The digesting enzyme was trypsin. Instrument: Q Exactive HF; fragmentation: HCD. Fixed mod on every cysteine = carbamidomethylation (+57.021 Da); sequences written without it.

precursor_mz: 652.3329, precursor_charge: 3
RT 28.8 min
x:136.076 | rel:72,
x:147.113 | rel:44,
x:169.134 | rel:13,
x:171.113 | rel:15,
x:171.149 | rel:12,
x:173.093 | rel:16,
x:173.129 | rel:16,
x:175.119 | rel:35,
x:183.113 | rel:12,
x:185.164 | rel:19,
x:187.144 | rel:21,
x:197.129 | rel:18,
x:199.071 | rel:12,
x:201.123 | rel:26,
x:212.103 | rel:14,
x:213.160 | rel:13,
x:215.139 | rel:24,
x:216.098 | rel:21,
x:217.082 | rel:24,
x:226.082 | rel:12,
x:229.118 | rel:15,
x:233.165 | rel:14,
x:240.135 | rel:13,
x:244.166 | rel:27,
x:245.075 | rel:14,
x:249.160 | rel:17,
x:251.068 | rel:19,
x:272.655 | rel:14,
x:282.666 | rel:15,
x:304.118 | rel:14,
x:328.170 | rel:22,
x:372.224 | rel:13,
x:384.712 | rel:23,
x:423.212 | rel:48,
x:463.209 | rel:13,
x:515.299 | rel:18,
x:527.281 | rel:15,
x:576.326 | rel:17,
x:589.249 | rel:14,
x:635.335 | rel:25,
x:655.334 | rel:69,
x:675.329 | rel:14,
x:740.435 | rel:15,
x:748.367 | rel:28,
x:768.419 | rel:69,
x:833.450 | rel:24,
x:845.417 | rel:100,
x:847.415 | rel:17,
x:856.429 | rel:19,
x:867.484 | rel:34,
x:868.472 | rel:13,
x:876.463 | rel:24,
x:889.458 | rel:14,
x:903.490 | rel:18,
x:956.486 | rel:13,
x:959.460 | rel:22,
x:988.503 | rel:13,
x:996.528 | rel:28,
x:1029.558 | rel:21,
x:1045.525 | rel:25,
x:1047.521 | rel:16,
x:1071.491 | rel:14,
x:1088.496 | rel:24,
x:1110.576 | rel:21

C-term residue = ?
K, lysine.

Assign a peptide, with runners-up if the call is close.
RLPCQLVENPGDCIGVK
Estimated probability: 99%
Alternative assignments: n/a

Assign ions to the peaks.
147.113 -> y(1); 171.113 -> internal-IG; 175.119 -> b(3)-18^2+; 185.164 -> internal-LV-28; 201.123 -> internal-VE-28; 212.103 -> internal-NP; 213.160 -> internal-LV; 229.118 -> internal-VE; 328.170 -> b(5)^2+; 384.712 -> b(6)^2+; 423.212 -> y(8)^2+; 527.281 -> b(4); 655.334 -> b(5); 748.367 -> y(7); 768.419 -> b(6); 845.417 -> y(8); 867.484 -> b(7); 959.460 -> y(9); 996.528 -> b(8); 1088.496 -> y(10); 1110.576 -> b(9)

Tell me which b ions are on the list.
b4, b5, b6, b7, b8 and b9.

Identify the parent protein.
Uncharacterized protein (pdam_00016344, A0A3M6TU27, Pocillopora damicornis), residues 86 to 102.